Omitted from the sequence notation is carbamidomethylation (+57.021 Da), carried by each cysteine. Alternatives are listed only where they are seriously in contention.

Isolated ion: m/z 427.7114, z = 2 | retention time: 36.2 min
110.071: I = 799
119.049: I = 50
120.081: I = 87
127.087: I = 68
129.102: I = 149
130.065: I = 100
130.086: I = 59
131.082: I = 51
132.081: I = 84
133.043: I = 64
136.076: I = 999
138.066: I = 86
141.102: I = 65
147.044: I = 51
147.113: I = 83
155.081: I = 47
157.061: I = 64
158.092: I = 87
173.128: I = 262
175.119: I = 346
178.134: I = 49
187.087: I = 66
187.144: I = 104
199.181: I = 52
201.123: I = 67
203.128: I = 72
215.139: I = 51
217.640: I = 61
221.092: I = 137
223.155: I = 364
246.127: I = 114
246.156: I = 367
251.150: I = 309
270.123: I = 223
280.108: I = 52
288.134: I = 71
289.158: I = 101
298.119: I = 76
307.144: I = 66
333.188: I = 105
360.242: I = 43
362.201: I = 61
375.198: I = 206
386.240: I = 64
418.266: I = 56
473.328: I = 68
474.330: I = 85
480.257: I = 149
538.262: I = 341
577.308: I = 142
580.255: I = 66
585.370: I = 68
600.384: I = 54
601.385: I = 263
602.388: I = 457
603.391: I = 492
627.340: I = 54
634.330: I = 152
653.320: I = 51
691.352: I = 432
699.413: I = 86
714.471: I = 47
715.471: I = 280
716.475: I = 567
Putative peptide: YGGPFSAR
Assignment confidence: 0.99
Modifications: none
Mass error: -0.0 ppm
Intensity explained: 30%
Bonds covered: 7 of 7
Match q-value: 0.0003
Protein: Uncharacterized protein family UPF0662 (A0A0F7SPV6)
Protein positions: 385-392
Observed mass: 853.408 Da
Peak labels: 120.081 -> immonium F; 136.076 -> immonium Y; 158.092 -> y1-17; 175.119 -> y1; 221.092 -> b2; 246.156 -> y2; 289.158 -> y5^2; 333.188 -> y3; 480.257 -> y4; 577.308 -> y5; 634.330 -> y6; 691.352 -> y7

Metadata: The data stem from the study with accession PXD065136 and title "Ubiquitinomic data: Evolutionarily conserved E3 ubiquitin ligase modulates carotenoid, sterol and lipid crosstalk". This one is from Phaffia rhodozyma. The study asks how the E3 ubiquitin ligase PTR1 regulates carotenoid, sterol and lipid metabolism in the astaxanthin-producing yeast Xanthophyllomyces dendrorhous. Ubiquitinated peptides from wild-type strain CBS 6938 cells were compared with those from a PTR1-disrupted mutant. Conditions of this sample: strain: CBS 6938; material: cells; time: 12 h culture; extract: K-ε-GG ubiquitin remnant peptide enrichment. The protease used was trypsin. Instrument: Q Exactive HF-X (fragmentation by HCD).